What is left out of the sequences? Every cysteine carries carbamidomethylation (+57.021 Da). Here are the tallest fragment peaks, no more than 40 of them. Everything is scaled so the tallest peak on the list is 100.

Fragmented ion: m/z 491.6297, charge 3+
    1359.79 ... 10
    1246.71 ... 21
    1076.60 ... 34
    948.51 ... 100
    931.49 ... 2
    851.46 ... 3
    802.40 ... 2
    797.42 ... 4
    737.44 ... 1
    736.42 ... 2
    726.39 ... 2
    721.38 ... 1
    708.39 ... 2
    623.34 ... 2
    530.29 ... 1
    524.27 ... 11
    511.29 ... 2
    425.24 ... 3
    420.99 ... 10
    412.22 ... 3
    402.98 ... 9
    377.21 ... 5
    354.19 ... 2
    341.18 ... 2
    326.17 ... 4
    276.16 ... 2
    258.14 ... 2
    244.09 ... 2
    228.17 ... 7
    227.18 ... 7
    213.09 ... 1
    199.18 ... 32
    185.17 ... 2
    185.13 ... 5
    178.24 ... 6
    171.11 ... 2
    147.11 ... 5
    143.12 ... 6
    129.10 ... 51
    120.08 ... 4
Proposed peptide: IIAVKPDIVFTEK (99%)
Chemical formula: C70H117N15O19 | Bonds covered: 11 of 12 | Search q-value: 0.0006 | Protein match: T-complex protein 1 subunit gamma (LOC113503333, A0A7E5WJN2) | Residues: 284-296 | Organism: Trichoplusia ni | Precursor neutral mass: 1471.867 Da | Cleavage: one end was not made by the enzyme | Order not shown by the fragments: A3-V4
Fragment ions: 120.08 [immonium F] | 129.10 [y1-H2O+] | 143.12 [internal-AV-CO] | 147.11 [y1+] | 171.11 [internal-AV] | 185.13 [internal-IA] | 199.18 [a2+] | 213.09 [internal-PD] | 227.18 [b2+] | 228.17 [internal-VK] | 258.14 [y2-H2O+] | 276.16 [y2+] | 326.17 [internal-PDI] | 341.18 [internal-KPD] | 377.21 [y3+] | 425.24 [internal-PDIV] | 524.27 [y4+] | 530.29 [y9-NH3++] | 623.34 [y5+] | 736.42 [y6+] | 851.46 [y7+] | 948.51 [y8+] | 1076.60 [y9+] | 1246.71 [y11+] | 1359.79 [y12+]

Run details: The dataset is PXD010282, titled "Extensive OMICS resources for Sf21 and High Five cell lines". The study's record names Spodoptera frugiperda and Trichoplusia ni. Protease used: trypsin. Note that fragments of known charge are reported as if singly charged.